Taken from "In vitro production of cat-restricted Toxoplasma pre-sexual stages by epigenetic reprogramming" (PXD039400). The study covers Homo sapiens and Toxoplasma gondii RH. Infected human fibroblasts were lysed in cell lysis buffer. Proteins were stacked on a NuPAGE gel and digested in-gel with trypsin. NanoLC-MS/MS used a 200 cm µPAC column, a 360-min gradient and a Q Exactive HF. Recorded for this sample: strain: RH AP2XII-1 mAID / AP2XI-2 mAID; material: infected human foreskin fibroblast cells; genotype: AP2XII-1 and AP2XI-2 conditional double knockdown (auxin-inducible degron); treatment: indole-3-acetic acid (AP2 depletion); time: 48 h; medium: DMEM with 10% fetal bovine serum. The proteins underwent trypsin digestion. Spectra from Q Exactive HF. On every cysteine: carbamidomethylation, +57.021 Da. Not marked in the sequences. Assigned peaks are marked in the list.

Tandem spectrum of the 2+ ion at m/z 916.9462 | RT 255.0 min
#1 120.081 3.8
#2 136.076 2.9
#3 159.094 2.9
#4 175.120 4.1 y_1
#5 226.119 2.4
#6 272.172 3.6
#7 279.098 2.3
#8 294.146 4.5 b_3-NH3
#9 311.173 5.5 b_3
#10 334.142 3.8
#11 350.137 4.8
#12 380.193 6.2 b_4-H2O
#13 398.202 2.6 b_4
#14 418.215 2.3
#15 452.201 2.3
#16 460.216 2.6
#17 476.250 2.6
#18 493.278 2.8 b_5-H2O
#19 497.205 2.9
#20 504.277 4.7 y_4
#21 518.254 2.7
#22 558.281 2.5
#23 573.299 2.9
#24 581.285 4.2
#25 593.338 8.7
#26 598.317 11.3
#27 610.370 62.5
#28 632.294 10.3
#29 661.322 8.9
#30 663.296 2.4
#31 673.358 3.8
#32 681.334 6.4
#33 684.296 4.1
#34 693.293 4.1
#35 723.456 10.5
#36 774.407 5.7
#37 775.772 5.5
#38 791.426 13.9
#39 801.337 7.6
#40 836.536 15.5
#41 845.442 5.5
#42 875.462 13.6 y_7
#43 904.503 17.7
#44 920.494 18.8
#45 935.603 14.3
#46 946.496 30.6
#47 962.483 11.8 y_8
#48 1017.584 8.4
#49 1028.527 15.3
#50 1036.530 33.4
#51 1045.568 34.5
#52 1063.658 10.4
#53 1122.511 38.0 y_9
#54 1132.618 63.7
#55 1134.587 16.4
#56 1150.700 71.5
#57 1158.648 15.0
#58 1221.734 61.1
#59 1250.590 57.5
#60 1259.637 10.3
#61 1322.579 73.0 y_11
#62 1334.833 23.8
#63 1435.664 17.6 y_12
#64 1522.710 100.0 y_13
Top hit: NPVSIAECSLEELTDR, 90%
Calculated monoisotopic mass: 1831.8622 Da | Backbone bonds with an ion: 8 of 15 | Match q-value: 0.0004 | Protein's organism: Toxoplasma gondii | Residues whose order the peaks leave open: N1-V3, A6-E7, L10-E12, L13-D15
Probably mixed in: YDAFLASQVLIPQIPR [z=2] - y_2 at 272.172, b_2 at 279.098, b_3 at 350.137, b_4 at 497.205, y_5 at 610.370, y_6 at 723.456, y_7 at 836.536, y_8 at 935.603, y_9 at 1063.658, y_10 at 1150.700, y_11 at 1221.734